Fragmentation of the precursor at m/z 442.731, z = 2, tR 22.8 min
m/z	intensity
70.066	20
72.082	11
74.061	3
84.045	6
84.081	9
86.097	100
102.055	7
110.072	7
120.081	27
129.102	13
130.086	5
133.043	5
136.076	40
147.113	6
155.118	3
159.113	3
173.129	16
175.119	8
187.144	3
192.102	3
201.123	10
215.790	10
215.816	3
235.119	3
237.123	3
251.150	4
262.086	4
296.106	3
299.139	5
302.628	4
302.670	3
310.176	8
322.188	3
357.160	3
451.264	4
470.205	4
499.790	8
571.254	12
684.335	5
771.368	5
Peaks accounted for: 74.061 T immonium; 84.081 K-NH3 immonium; 86.097 L/I immonium; 129.102 y1-H2O; 130.086 y1-NH3; 133.043 C(cam) immonium; 136.076 Y immonium; 147.113 y1; 173.129 a2; 201.123 b2; 262.086 int(TC[Carbamidomethyl]); 310.176 y2; 470.205 y3; 571.254 y4; 684.335 y5; 771.368 y6
Matches:
#1 LSITC[Carbamidomethyl]YK (prob. 0.99)
Modifications: carbamidomethylation on C5 | Elemental formula: C39H65N9O12S | Theoretical neutral mass: 883.4473 Da | Intensity explained: 61% | Bond coverage: 6 of 6 | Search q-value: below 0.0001 | Species: Echinococcus multilocularis | Neutral mass: 883.447 Da

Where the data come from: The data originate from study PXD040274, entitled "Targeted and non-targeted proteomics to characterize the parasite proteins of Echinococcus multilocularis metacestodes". Taxon: Echinococcus multilocularis. Experimental condition: material: metacestode vesicle tissue; method: nanoLC C18, Q Exactive, data-dependent label-free. The peptides come from proteins digested with trypsin. Fragmentation type: HCD.